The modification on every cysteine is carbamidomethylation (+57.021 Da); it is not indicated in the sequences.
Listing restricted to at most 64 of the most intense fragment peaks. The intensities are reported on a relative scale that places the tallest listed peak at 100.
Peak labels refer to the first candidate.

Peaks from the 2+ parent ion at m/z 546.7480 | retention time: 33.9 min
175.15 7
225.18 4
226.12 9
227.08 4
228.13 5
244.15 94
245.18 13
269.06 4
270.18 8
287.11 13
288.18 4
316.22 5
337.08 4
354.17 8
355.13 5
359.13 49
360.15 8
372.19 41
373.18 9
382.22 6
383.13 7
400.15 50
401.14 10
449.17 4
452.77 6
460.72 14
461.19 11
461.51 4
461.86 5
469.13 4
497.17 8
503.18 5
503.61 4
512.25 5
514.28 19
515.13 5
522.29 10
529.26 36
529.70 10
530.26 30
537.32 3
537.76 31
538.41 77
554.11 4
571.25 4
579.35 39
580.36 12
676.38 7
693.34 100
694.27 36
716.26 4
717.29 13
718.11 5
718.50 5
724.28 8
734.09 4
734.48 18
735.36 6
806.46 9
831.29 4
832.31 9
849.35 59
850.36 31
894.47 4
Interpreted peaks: {"244.15": "y2", "359.13": "y3", "522.29": "y4", "579.35": "y5", "693.34": "y6", "806.46": "y7", "460.72": "y8(2+)", "287.11": "b3", "400.15": "b4", "514.28": "b5", "571.25": "b6", "849.35": "b8", "226.12": "y2-H2O", "676.38": "y6-NH3", "269.06": "b3-H2O", "270.18": "b3-NH3", "382.22": "b4-H2O", "383.13": "b4-NH3", "497.17": "b5-NH3", "716.26": "b7-H2O", "717.29": "b7-NH3", "831.29": "b8-H2O", "832.31": "b8-NH3", "372.19": "a4", "537.76": "parent-H2O(2+)", "360.15": "y3+i", "401.14": "b4+i", "515.13": "b5+i", "580.36": "y5+i", "694.27": "y6+i", "718.11": "b7-NH3+i", "850.36": "b8+i"}
Matches:
* GDNINGYDPK - 99%
Mods: none
Chemical formula: C46H69N13O18
Precursor error: -6.3 ppm
Explained intensity: 69%
Backbone bonds with an ion: 7 of 9
Source protein: Phospho-2-dehydro-3-deoxyheptonate aldolase (AB1Y20_015825, A0AB34K1K0)
Protein positions: 146-155
Species: Prymnesium parvum
Residues whose order the peaks leave open: G1-D2, P9-K10

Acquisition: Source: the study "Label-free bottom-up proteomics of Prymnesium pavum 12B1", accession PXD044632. Biological source: Prymnesium parvum. Sample details: strain: 12B1; material: lyophilized cell pellet; extract: tryptic peptides (urea/SDS lysate). The digesting enzyme was trypsin. Instrument: Orbitrap Fusion (fragmentation by CID). Fragment masses are of low resolution, good to about 0.5 m/z.